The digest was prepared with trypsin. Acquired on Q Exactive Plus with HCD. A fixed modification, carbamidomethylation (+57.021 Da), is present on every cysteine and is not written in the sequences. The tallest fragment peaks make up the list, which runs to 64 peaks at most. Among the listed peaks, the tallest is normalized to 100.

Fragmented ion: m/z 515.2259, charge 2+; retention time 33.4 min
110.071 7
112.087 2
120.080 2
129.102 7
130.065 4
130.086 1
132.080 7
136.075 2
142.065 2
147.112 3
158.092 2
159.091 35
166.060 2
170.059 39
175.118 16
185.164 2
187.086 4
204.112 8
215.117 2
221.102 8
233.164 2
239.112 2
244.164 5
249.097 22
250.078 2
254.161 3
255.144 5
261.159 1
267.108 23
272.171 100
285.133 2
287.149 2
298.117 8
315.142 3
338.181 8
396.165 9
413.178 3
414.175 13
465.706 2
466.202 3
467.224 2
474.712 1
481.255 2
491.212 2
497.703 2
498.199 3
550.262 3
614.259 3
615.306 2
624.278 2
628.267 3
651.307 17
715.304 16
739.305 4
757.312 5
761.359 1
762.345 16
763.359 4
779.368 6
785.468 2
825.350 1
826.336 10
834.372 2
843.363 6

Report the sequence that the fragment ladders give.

Precursor record: m/z 515.2259 | charge 2+ | neutral mass 1028.437 Da.

With water plus a proton (19.018) as the starting point, the y ladder from the C-terminus reads:
y1 175.118: +156.100 = R
y2 338.181: +163.063 = Y
y3 467.224: +129.043 = E
y4 614.259: +147.035 = M(+15.99)
y5 715.304: +101.045 = T
y6 843.363: +128.059 = Q
Whole peptide (MH+) minus the last y ion: 186.08 = W

Calculated mass 1028.439 Da; matched peptide WQTM[+15.9949]EYR.

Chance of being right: 99%
Peak labels: 112.087 (immonium R-NH3); 136.075 (immonium Y); 158.092 (y1-NH3); 159.091 (immonium W); 175.118 (y1); 287.149 (a2); 298.117 (b2-NH3); 315.142 (b2); 338.181 (y2); 413.178 (y6-H2O++); 467.224 (y3); 550.262 (y4-CH4SO); 614.259 (y4); 628.267 (b5-CH4SO); 651.307 (y5-CH4SO); 715.304 (y5); 779.368 (y6-CH4SO); 825.350 (y6-H2O); 826.336 (y6-NH3); 843.363 (y6)